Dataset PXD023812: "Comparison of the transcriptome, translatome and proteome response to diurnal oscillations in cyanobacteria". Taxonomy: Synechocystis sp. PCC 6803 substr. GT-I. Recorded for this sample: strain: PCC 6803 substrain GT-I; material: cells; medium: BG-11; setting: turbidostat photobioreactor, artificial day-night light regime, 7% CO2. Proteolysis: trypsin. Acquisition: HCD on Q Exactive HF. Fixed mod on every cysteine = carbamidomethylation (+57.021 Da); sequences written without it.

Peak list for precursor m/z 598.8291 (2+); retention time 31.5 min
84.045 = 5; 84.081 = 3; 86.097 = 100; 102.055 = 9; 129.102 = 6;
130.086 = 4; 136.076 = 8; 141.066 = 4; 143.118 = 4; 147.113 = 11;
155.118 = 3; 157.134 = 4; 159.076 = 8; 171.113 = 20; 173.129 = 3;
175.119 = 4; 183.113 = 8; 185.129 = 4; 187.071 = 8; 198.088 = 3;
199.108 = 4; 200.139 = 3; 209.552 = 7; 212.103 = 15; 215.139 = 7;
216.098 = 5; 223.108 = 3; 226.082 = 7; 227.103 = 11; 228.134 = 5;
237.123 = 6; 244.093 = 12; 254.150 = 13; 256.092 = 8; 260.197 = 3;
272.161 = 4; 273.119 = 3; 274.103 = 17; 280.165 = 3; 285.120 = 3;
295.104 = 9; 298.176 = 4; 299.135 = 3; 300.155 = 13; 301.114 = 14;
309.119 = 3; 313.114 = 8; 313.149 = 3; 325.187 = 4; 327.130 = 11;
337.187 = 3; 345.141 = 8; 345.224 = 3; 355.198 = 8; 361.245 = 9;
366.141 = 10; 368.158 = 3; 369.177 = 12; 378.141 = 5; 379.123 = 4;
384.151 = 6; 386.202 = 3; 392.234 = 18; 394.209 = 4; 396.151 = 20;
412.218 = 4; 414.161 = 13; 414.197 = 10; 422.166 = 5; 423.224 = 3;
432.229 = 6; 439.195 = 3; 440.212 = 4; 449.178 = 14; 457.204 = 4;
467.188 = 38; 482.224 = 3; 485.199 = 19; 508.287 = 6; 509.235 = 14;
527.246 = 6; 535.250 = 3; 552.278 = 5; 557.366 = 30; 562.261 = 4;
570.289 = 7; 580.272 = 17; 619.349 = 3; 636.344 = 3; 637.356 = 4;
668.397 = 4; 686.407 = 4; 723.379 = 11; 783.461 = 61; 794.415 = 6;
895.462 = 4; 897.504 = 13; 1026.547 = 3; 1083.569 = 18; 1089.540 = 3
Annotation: 84.045 is imm(E-H2O); 84.081 is imm(K-NH3); 86.097 is imm(L/I); 102.055 is imm(E); 129.102 is y1-H2O; 130.086 is y1-NH3; 143.118 is a2; 147.113 is y1; 171.113 is b2; 260.197 is y2; 272.161 is a3; 280.165 is int PVT-H2O; 298.176 is int PVT; 300.155 is b3; 301.114 is int GQ(deam)N; 361.245 is y3; 386.202 is a4; 392.234 is y7 2+; 414.197 is b4; 423.224 is int PEPV; 557.366 is y5; 637.356 is int PEPVTI; 668.397 is y6-H2O; 686.407 is y6; 783.461 is y7; 897.504 is y8; 1026.547 is y9; 1083.569 is y10
Best hit: IGQ(deam)NPEPVTIK - very high
Formula: C53H89N13O18
Calculated mass: 1195.6449 Da
Precursor error: -1.0 ppm
Intensity explained: 42%
Bonds covered: 9 of 10
Source protein: Photosystem I reaction center subunit II (psaD, P19569)
Position in protein: 122-132
Species: Synechocystis sp.